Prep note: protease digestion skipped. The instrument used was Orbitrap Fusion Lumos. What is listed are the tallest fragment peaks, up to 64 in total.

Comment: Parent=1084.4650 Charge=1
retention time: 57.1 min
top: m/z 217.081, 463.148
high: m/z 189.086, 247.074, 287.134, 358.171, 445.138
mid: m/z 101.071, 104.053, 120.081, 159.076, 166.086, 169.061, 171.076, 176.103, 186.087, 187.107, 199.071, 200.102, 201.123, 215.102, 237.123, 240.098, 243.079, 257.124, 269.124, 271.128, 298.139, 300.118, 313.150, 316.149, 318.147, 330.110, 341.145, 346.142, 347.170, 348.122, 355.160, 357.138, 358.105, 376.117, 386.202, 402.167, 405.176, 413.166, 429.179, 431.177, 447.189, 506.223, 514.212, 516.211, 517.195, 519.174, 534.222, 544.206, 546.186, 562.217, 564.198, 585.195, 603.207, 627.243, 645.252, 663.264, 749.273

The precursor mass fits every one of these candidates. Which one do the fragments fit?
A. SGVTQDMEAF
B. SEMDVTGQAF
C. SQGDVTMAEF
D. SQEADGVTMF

Candidate B.

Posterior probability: 99%
Assignments:
| m/z | ion |
|---|---|
| 101.071 | imm(Q) |
| 104.053 | imm(M) |
| 120.081 | imm(F) |
| 166.086 | y1 |
| 189.086 | a2 |
| 217.081 | b2 |
| 237.123 | y2 |
| 257.124 | internal GQA |
| 269.124 | internal TGQ-18 |
| 287.134 | internal TGQ |
| 298.139 | internal DVT-18 |
| 316.149 | internal DVT |
| 346.142 | internal MDV |
| 347.170 | y3-18 |
| 348.122 | b3 |
| 358.105 | internal EMD-18 |
| 358.171 | internal TGQA |
| 376.117 | internal EMD |
| 386.202 | internal VTGQ |
| 447.189 | internal MDVT |
| 463.148 | b4 |
| 506.223 | y5-17 |
| 534.222 | a5 |
| 544.206 | b5-18 |
| 562.217 | b5 |
| 645.252 | b6-18 |
| 663.264 | b6 |